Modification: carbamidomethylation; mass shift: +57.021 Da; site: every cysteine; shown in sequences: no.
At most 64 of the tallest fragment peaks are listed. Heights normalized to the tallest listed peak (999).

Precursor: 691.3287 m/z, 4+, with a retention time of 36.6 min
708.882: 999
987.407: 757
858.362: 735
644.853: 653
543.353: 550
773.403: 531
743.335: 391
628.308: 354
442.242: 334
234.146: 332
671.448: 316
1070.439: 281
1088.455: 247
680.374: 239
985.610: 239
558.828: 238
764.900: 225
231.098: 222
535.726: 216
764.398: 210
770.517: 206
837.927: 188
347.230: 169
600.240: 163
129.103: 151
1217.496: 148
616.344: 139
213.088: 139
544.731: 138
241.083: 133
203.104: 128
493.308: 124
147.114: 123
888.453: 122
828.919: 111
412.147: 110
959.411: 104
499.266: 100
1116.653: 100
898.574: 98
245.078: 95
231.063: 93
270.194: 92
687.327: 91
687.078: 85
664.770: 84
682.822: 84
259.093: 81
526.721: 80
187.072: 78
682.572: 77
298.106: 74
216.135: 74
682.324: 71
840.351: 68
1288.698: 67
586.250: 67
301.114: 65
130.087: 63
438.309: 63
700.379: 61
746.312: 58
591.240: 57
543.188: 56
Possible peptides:
1) RIGDGEDDETEEGAGDMSQVKPVLSK (confidence 99%)
Modifications: none
Formula: C112H184N32O47S
Theoretical neutral mass: 2761.2712 Da
Intensity explained: 92%
Bond coverage: 22 of 25
Neutral mass: 2761.286 Da
Residues whose order the peaks leave open: R1-I2, G3-D4, P22-V23
Ion assignments: 147.11: y1; 234.15: y2; 347.23: y3; 543.35: y5; 671.45: y6; 770.52: y7; 898.57: y8; 985.61: y9; 493.31: y9++; 1116.65: y10; 558.83: y10++; 616.34: y11++; 1288.70: y12; 644.85: y12++; 680.37: y13++; 708.88: y14++; 773.40: y15++; 837.93: y16++; 888.45: y17++; 270.19: b2; 442.24: b4; 499.27: b5; 628.31: b6; 743.34: b7; 858.36: b8; 987.41: b9; 1088.46: b10; 544.73: b10++; 1217.50: b11; 129.10: y1-H2O; 130.09: y1-NH3; 216.14: y2-H2O; 764.40: y15-H2O++; 828.92: y16-H2O++; 840.35: b8-H2O; 1070.44: b10-H2O; 535.73: b10-H2O++; 664.77: b12-H2O++; 959.41: a9; 687.08: parent-NH3++++; 187.07: int(GE); 203.10: int(ET-CO); 213.09: int(ET-H2O); 231.06: int(DD); 231.10: int(ET); 241.08: int(EE-H2O); 245.08: int(ED); 259.09: int(EE); 301.11: int(GAGD); 438.31: int(KPVL); 687.33: parent-NH3++++ iso1; 764.90: y15-H2O++ iso1

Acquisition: Sample source (organism): Homo sapiens. The peptide ions were fragmented by HCD.